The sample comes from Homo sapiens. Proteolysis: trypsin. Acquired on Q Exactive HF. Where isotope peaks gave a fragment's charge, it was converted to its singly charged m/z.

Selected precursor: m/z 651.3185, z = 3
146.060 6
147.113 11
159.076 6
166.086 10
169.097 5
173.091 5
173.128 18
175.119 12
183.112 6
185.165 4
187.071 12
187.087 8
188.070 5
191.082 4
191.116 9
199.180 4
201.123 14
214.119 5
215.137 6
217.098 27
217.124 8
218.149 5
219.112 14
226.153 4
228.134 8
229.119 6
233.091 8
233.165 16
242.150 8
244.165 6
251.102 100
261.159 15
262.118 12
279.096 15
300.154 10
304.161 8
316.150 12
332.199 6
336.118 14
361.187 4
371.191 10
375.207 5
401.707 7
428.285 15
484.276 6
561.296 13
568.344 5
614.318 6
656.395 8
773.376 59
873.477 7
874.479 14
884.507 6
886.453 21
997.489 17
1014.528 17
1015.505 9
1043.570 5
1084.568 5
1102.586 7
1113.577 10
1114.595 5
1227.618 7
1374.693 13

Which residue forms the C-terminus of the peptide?
R = arginine.

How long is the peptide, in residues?
Peptide length = 16 residues.

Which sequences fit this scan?
DYGEIFNVQLPDKEER (99%)

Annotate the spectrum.
175.119 → y1
304.161 → y2
561.296 → y4
773.376 → y6
886.453 → y7
1014.528 → y8
1113.577 → y9
1227.618 → y10
614.318 → y10 2+
1374.693 → y11
279.096 → b2
336.118 → b3
997.489 → y8-NH3
251.102 → a2
159.076 → internal GE-CO
187.071 → internal GE
214.119 → internal NV
228.134 → internal VQ
233.165 → internal IF-CO
242.150 → internal QL
261.159 → internal IF
262.118 → internal FN
300.154 → internal GEI
361.187 → internal FNV